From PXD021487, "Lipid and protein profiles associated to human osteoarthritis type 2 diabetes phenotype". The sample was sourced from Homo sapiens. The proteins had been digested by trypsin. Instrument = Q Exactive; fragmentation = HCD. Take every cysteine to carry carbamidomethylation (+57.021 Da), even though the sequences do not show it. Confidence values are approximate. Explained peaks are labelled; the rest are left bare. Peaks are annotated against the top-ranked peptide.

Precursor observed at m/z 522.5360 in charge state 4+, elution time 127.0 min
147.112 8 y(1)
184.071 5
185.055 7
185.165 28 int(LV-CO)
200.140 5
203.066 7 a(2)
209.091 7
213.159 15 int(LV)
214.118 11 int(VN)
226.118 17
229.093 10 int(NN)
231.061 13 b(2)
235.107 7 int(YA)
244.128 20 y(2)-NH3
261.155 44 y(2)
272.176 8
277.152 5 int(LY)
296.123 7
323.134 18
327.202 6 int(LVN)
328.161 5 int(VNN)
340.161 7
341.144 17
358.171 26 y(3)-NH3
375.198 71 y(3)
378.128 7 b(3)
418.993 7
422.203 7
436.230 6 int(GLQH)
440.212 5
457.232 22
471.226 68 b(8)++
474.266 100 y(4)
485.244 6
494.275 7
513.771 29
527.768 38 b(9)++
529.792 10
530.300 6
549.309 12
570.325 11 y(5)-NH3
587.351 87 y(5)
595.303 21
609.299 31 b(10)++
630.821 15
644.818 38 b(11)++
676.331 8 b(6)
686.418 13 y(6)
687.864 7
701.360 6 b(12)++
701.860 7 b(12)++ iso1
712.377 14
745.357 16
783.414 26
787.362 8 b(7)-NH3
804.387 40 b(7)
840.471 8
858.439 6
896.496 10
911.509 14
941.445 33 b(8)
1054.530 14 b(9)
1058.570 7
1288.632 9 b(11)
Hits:
1) DDFKGLQHLYALVLVNNK (prob. 99%)
Molecular formula: C96H151N25O27; Theoretical neutral mass: 2086.1211 Da; Error: -3.0 ppm; Intensity explained: 69%; Bonds covered: 14 of 17; Source protein: Biglycan (BGN, P21810); Location: 108-125; Observed mass: 2086.115 Da; Order not fixed by the main ion series: K4-L6